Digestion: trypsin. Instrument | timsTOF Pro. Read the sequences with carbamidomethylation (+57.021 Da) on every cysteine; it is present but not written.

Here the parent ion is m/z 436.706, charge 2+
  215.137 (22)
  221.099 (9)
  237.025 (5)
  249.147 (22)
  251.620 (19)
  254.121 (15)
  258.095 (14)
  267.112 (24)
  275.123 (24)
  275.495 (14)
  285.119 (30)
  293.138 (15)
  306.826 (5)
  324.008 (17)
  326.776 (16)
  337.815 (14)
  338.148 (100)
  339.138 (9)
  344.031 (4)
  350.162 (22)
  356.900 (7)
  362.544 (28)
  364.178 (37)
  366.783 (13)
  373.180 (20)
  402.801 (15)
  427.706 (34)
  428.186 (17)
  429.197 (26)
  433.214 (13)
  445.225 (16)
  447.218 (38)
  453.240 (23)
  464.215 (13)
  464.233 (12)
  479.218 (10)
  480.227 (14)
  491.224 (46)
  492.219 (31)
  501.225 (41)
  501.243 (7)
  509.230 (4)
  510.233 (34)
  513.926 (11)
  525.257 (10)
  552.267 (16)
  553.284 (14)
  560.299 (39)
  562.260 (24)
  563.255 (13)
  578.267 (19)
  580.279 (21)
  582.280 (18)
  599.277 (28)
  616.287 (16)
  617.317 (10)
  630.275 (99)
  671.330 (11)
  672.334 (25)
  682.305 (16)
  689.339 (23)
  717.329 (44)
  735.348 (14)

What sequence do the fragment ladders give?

Neutral mass 871.397 Da (precursor m/z 436.706, 2+).

Start at 19.018 (water plus a proton) and follow the y series from the C-terminus:
y2 293.138: +274.120 = possibly H + H
y3 364.178: +71.040 = A
y4 501.225: +137.047 = H
y5 630.275: +129.050 = E
From the end of the y ladder to the whole peptide (MH+): 242.13 = a mass that would fit E + L/I, or K + N

b series, read from the N-terminus, starting from a proton (1.007):
b(n) 509.230: +508.223 = an open gap
b(n) 580.279: +71.049 = A
b(n) 717.329: +137.050 = H
Subtract the last b ion from the whole peptide (MH+, less water): 137.07 = H

Sequence with mass gaps: [242.13]EHAHH.

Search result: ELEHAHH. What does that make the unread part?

242.13 Da is EL, whose residues add up to 242.127.
Whole peptide: calculated 871.394 Da, measured 871.397.

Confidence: 99%
Assigned peaks:
mz,ion
293.14,y(2)
364.18,y(3)
501.23,y(4)
630.28,y(5)
509.23,b(4)
580.28,b(5)
717.33,b(6)
275.12,y(2)-18
491.22,b(4)-18
562.26,b(5)-18
350.16,b(6)-18(2+)
215.14,a(2)
689.34,a(6)
427.71,p-18(2+)
428.19,p-17(2+)
338.15,int(EHA)